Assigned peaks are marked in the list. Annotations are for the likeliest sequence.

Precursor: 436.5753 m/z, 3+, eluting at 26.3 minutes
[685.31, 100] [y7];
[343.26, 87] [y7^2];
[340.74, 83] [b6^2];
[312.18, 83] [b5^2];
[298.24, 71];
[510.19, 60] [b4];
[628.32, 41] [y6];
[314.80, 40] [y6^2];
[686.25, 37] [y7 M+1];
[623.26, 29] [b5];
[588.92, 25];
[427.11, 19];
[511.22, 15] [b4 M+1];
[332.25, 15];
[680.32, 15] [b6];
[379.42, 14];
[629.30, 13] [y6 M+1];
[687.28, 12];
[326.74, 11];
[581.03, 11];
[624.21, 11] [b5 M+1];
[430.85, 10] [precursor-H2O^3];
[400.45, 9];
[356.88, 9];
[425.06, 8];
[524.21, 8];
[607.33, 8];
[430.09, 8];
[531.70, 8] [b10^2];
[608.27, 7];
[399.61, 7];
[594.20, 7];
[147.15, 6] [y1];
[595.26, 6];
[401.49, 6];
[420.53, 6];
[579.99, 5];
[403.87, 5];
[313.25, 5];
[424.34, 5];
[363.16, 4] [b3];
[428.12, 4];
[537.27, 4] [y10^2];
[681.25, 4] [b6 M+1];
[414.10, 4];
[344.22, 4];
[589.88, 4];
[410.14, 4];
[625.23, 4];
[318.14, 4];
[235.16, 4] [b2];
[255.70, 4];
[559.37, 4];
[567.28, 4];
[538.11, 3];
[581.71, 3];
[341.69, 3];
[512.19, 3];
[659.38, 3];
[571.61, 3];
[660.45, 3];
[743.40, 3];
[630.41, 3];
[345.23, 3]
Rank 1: HPQFIGPDAVVK, probability 99%
Modifications: none | Chemical formula: C61H94N16O16 | Precursor error: +0.5 ppm | Intensity explained: 65% | Backbone bonds with an ion: 7 of 11 | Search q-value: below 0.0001 | Source protein: Glucose-1-phosphate adenylyltransferase (glgC, A0AAC9QTF4) | Species: Eubacterium limosum | Precursor neutral mass: 1306.704 Da | Order not fixed by the main ion series: H1-P2, P7-V10

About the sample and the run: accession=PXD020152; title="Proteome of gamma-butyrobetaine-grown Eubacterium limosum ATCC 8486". The sample was sourced from Eubacterium limosum. Proteome of Eubacterium limosum grown on gamma-butyrobetaine to identify enzymes for its demethylation. Four biological replicate cultures were analyzed; comparison to lactate-grown cells comes from earlier datasets. Sample conditions: strain: ATCC 8486; genome: CP019962.1; material: cells; treatment: gamma-butyrobetaine as growth substrate; dose: 50 mM; medium: defined anaerobic low salt medium. enzyme=trypsin. Spectrometer: Orbitrap Fusion. The fragment scans are low resolution (about ±0.5 m/z).